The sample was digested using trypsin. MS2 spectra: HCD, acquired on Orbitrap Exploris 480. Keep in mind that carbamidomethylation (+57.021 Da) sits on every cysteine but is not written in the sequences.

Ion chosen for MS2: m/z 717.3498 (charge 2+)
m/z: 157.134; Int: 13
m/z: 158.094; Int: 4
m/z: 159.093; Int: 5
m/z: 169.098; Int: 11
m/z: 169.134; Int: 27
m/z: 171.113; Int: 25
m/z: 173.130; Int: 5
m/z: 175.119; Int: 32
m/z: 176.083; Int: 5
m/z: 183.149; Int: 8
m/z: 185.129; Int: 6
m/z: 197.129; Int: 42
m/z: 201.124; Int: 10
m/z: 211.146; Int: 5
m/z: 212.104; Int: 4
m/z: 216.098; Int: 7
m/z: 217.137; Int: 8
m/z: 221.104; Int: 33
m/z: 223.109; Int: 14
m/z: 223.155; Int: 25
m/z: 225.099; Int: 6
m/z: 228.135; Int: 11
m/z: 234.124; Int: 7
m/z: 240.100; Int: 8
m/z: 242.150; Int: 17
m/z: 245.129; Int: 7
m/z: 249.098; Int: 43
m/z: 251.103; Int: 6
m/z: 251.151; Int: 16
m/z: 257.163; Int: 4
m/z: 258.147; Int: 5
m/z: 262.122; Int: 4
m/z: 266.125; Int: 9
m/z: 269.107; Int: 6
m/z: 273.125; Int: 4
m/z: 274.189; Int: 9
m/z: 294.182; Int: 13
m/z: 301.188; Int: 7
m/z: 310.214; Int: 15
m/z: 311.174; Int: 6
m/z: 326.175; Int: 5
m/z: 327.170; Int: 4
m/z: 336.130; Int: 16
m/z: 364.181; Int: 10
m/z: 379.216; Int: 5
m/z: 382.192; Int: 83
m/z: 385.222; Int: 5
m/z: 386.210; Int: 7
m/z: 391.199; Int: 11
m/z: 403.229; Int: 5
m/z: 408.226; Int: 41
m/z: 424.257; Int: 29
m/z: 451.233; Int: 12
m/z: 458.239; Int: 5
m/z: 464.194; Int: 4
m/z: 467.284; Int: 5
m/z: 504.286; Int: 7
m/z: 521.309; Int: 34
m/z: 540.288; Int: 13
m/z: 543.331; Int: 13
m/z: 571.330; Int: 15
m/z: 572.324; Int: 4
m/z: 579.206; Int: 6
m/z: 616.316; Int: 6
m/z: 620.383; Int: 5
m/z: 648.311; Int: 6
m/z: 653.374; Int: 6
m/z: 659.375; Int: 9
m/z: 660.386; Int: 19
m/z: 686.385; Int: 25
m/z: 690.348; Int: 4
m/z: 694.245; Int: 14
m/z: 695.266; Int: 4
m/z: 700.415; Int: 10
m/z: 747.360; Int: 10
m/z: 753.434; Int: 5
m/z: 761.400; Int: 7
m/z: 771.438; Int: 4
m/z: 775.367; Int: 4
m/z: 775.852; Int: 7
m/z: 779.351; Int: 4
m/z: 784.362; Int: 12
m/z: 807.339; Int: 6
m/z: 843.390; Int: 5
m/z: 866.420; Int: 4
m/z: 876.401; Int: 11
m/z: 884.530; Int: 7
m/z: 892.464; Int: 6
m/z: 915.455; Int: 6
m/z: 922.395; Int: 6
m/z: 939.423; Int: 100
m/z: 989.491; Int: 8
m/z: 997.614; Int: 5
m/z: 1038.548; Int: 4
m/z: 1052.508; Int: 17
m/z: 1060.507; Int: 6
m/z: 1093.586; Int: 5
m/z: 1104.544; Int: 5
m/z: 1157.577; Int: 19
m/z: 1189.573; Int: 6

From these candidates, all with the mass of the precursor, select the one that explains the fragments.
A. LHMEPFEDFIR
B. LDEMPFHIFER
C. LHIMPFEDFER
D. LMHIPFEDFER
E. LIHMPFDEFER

The answer is D, LMHIPFEDFER. b and y ions matched to peaks: 4 for A, 2 for B, 4 for C, 7 for D and 3 for E.

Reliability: confident, 99%
Interpreted peaks: 939.423 y7, 382.192 b3, 175.119 y1, 1052.508 y8, 451.233 y3, 364.181 b3-H2O, 217.137 a2, 245.129 b2, 922.395 y7-NH3, 1189.573 y9, 158.094 y1-NH3